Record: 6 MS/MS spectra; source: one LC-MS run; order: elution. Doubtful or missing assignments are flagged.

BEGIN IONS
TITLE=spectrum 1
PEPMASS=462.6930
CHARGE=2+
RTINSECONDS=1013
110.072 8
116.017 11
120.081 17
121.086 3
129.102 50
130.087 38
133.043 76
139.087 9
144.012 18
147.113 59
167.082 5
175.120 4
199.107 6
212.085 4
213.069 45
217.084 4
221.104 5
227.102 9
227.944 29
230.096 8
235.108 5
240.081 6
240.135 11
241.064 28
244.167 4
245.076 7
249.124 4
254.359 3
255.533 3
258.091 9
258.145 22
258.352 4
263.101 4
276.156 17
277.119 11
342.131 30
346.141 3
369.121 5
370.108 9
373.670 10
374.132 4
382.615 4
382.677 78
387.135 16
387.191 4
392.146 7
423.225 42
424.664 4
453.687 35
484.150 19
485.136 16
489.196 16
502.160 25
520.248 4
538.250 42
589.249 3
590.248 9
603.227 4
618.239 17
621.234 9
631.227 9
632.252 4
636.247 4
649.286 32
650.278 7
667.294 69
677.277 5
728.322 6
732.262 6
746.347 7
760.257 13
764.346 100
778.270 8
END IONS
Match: C[+57.0215]PEDFEK (99%)
Explained intensity: 75%
Backbone bonds with an ion: 6 of 6
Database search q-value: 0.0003
Protein match: Glutathione S-transferase (LOC101714852, G5BC72)
Protein's organism: Heterocephalus glaber
Neutral mass: 923.371 Da
Order not shown by the fragments: none
Fragment assignments: [(764.346, "y6"), (382.677, "y6 2+"), (133.043, "a1"), (667.294, "y5"), (147.113, "y1"), (129.102, "y1-H2O"), (423.225, "y3"), (538.250, "y4"), (130.087, "y1-NH3"), (453.687, "parent-H2O 2+"), (649.286, "y5-H2O"), (342.131, "int PED"), (502.160, "b4"), (258.145, "y2-H2O"), (484.150, "b4-H2O"), (120.081, "immonium F"), (276.156, "y2"), (618.239, "int PEDFE"), (387.135, "b3"), (489.196, "int PEDF"), (760.257, "b6-H2O"), (277.119, "int FE"), (373.670, "y6-H2O 2+"), (227.102, "int PE"), (258.091, "b2"), (230.096, "a2"), (778.270, "b6"), (245.076, "int ED"), (392.146, "int EDF"), (240.081, "b2-H2O"), (199.107, "int PE-CO"), (235.108, "int DF-CO"), (369.121, "b3-H2O"), (249.124, "int FE-CO"), (374.132, "int EDF-H2O"), (263.101, "int DF"), (217.084, "int ED-CO"), (121.086, "immonium F 13C")]

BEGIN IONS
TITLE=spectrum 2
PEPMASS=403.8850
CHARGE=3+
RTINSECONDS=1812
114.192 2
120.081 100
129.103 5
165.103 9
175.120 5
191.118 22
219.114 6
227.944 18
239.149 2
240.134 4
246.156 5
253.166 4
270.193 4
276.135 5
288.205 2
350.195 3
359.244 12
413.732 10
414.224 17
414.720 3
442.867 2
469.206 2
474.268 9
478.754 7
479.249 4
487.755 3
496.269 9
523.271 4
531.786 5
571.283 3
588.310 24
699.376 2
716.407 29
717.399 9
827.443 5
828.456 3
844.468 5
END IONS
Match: FAFQKNDLAR (99%)
Explained intensity: 78%
Backbone bonds with an ion: 9 of 9
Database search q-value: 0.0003
Neutral mass: 1208.633 Da
Order not shown by the fragments: none
Fragment assignments: [(120.081, "immonium F"), (716.407, "y6"), (588.310, "y5"), (191.118, "a2"), (414.224, "y7-NH3 2+"), (359.244, "y3"), (413.732, "y7-H2O 2+"), (496.269, "y8 2+"), (474.268, "y4"), (219.114, "b2"), (246.156, "y2"), (844.468, "y7"), (276.135, "int FQ"), (827.443, "y7-NH3"), (175.120, "y1"), (531.786, "y9 2+"), (523.271, "y9-NH3 2+"), (487.755, "y8-NH3 2+"), (571.283, "y5-NH3"), (350.195, "y6-NH3 2+"), (699.376, "y6-NH3")]

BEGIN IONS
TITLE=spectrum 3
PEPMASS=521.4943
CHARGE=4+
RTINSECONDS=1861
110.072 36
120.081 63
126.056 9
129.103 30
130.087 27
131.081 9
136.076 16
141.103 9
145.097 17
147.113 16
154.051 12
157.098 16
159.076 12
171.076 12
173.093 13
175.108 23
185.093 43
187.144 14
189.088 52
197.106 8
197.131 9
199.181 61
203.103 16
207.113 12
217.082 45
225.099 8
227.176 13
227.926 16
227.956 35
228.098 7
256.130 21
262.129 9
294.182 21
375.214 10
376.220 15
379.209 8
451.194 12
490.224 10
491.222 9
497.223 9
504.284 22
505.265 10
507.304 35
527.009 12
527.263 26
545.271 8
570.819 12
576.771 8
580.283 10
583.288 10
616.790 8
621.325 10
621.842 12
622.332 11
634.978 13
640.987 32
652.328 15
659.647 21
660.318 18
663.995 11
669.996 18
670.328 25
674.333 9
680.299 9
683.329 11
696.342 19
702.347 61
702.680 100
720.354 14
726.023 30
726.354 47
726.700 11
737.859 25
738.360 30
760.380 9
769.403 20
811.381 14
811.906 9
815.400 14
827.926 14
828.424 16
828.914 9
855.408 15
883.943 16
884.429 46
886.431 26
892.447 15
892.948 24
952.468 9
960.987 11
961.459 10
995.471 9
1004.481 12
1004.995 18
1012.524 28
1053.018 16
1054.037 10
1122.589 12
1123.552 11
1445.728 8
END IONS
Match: SEASSFGASHHVAYFEASAK (90%)
Explained intensity: 23%
Backbone bonds with an ion: 9 of 19
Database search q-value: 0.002
Protein match: Ras-related protein R-Ras (Rras, G5B8P9)
Protein's organism: Heterocephalus glaber
Neutral mass: 2081.948 Da
Order not shown by the fragments: S1-E2, A3-S5, G7-V12, A17-A19
Fragment assignments: [(120.081, "immonium F"), (189.088, "a2"), (217.082, "b2"), (110.072, "immonium H"), (129.103, "y1-H2O"), (738.360, "y14 2+ 13C"), (130.087, "y1-NH3"), (886.431, "y8"), (737.859, "y14 2+"), (147.113, "y1"), (136.076, "immonium Y"), (652.328, "y6"), (376.220, "y4"), (815.400, "y7"), (811.381, "y15 2+"), (505.265, "y5")]

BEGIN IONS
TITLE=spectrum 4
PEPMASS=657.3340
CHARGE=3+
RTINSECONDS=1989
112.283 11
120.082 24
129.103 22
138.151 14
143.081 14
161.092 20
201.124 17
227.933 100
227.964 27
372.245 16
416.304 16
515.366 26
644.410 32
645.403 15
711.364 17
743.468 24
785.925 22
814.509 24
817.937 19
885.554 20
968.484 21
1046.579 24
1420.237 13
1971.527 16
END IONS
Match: TSFNC[+57.0215]AM[+15.9949]KEAAVEVLKR (90%)
Explained intensity: 44%
Backbone bonds with an ion: 7 of 16
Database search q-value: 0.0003
Neutral mass: 1968.980 Da
Order not shown by the fragments: T1-F3, N4-E9, L15-R17
Fragment assignments: [(644.410, "y5"), (515.366, "y4"), (814.509, "y7"), (120.082, "immonium F"), (743.468, "y6"), (785.925, "y14-CH4SO 2+"), (161.092, "a2"), (885.554, "y8"), (817.937, "y14 2+"), (372.245, "y6 2+"), (416.304, "y3")]

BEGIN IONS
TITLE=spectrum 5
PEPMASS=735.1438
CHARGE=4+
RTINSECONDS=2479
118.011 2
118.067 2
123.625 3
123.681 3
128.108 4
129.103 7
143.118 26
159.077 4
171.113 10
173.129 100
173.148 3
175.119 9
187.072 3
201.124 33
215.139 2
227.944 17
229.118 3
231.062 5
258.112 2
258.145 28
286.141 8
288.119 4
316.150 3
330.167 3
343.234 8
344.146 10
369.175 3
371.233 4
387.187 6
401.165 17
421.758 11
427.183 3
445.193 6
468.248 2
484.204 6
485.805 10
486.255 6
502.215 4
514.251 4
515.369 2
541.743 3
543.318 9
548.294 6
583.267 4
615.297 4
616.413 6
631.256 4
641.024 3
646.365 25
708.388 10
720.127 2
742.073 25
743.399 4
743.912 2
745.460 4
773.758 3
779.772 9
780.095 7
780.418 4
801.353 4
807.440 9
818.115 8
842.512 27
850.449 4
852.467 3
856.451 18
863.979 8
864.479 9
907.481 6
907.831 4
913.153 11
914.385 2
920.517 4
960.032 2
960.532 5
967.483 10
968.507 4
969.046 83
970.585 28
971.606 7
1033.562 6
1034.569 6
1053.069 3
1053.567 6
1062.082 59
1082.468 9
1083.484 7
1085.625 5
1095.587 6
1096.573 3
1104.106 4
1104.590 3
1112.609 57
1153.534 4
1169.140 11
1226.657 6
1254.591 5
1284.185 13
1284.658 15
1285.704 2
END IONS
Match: TVGIDDLTGEPLIQREDDKPETVIKR (50%); else TVGIDDLTGEPLIQREDDKPETVLKR (50%)
Neutral mass: 2936.546 Da
Fragment assignments, taking the likeliest candidate: [(173.129, "a2"), (969.046, "y16 2+"), (1062.082, "y18 2+"), (1112.609, "y19 2+"), (201.124, "b2"), (258.145, "b3"), (842.512, "y7"), (143.118, "int GI-CO"), (742.073, "y19 3+"), (646.365, "y16 3+"), (856.451, "y22 3+"), (401.165, "int GIDD"), (1284.185, "y22 2+"), (421.758, "y7 2+"), (913.153, "y24 3+"), (1169.140, "y20 2+"), (344.146, "int IDD"), (485.805, "y8 2+"), (171.113, "int GI"), (708.388, "y18 3+"), (864.479, "y14 2+ 13C"), (175.119, "y1"), (779.772, "y20 3+"), (807.440, "y13 2+"), (543.318, "y9 2+"), (343.234, "a4"), (286.141, "int GID"), (863.979, "y14 2+"), (818.115, "y21 3+"), (1226.657, "y21 2+"), (486.255, "b5"), (387.187, "int DLTG"), (616.413, "y5"), (445.193, "int DDLT"), (1053.567, "y18-NH3 2+"), (1033.562, "y17 2+"), (231.062, "int DD"), (960.532, "y16-NH3 2+"), (1085.625, "y9"), (288.119, "int TGE"), (743.399, "y12 2+"), (583.267, "b6-H2O"), (920.517, "y15 2+"), (745.460, "y6"), (371.233, "b4"), (1104.106, "y19-NH3 2+"), (159.077, "int TG"), (229.118, "int ID"), (1053.069, "y18-H2O 2+"), (330.167, "int DLT"), (187.072, "int GE"), (215.139, "int LT"), (960.032, "y16-H2O 2+"), (515.369, "y4"), (468.248, "b5-H2O")]

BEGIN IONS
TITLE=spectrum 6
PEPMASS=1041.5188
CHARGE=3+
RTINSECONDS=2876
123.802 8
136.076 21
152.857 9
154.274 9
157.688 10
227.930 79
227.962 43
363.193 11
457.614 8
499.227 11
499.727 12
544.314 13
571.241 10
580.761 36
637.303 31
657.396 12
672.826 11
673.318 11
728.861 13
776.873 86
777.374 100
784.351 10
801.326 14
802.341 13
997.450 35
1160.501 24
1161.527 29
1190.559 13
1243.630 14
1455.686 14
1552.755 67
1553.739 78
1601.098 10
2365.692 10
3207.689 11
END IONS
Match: SPEEGAETPVYLALLPPDSGGPHGQFISEK (85%); else PSEEGAETPVYLALLPPDSGGPHGQFISEK (5%)
Explained intensity: 48%
Backbone bonds with an ion: 8 of 29
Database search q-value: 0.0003
Protein match: Carbonyl reductase (NADPH) (LOC101707305, A0AAX6P322)
Protein's organism: Heterocephalus glaber
Neutral mass: 3121.535 Da
Order not shown by the fragments: S1-A6, E7-T8, P9-V10, L12-L15, P17-D18, S19-I27, S28-K30
Fragment assignments, taking the likeliest candidate: [(777.374, "y15 2+ 13C"), (776.873, "y15 2+"), (1552.755, "y15"), (997.450, "b10"), (1160.501, "b11"), (136.076, "immonium Y"), (1455.686, "y14"), (801.326, "b8"), (1243.630, "y12"), (544.314, "int PVYLA"), (657.396, "int PVYLAL"), (363.193, "y3"), (571.241, "b6")]

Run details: Organisms in this study: Mus musculus and Heterocephalus glaber. Conditions of this sample: extract: in-gel tryptic digest. Digested with trypsin. Instrument = Orbitrap Exploris 480; fragmentation = HCD.